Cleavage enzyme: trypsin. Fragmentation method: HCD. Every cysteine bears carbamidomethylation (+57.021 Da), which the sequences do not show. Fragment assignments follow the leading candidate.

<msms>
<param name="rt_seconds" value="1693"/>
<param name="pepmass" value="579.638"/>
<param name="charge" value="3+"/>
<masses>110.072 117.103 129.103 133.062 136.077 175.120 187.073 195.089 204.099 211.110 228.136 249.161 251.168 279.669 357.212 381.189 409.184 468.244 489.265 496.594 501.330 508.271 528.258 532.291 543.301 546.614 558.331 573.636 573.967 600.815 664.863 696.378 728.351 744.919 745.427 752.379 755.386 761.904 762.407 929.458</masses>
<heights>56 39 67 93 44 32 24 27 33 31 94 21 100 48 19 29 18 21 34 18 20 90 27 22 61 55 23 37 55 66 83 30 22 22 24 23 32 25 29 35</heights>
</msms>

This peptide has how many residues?
The peptide is 15 residues long.

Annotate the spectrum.
175.120 → y1
501.330 → y4
251.168 → y4²⁺
357.212 → y6²⁺
543.301 → y9²⁺
600.815 → y10²⁺
664.863 → y11²⁺
489.265 → y12³⁺
761.904 → y13²⁺
508.271 → y13³⁺
546.614 → y14³⁺
409.184 → b4
696.378 → y6-NH3
381.189 → a4
573.636 → precursor-H2O³⁺
573.967 → precursor-NH3³⁺
110.072 → Imm-H
762.407 → y13²⁺ M+1

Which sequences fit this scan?
VDGHKDIQMPDGIRR (confidence 99%)